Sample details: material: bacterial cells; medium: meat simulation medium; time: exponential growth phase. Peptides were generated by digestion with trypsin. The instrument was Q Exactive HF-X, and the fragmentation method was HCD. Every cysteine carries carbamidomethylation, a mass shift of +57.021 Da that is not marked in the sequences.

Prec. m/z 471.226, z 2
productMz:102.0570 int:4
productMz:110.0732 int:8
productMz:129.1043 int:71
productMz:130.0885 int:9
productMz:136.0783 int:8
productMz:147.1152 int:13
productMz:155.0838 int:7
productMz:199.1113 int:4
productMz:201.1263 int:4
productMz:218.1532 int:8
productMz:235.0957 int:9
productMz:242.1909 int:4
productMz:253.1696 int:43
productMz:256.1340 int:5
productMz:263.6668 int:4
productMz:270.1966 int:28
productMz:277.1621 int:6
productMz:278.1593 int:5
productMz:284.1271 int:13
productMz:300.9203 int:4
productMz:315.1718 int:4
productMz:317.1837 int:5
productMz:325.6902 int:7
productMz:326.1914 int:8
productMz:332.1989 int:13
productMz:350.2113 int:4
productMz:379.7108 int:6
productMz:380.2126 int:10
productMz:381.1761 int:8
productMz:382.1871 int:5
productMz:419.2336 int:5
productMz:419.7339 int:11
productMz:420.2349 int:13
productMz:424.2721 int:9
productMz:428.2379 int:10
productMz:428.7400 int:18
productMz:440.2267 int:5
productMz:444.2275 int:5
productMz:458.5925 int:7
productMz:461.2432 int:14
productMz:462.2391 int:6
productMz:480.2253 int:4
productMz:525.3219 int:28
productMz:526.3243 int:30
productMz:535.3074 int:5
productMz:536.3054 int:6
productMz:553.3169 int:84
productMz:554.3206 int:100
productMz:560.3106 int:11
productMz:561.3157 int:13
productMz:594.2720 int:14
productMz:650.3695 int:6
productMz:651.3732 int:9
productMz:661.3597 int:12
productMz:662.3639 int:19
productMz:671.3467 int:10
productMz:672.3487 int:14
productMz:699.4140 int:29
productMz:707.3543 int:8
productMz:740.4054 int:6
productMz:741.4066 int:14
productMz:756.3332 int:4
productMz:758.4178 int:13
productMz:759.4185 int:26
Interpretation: no peptide assigned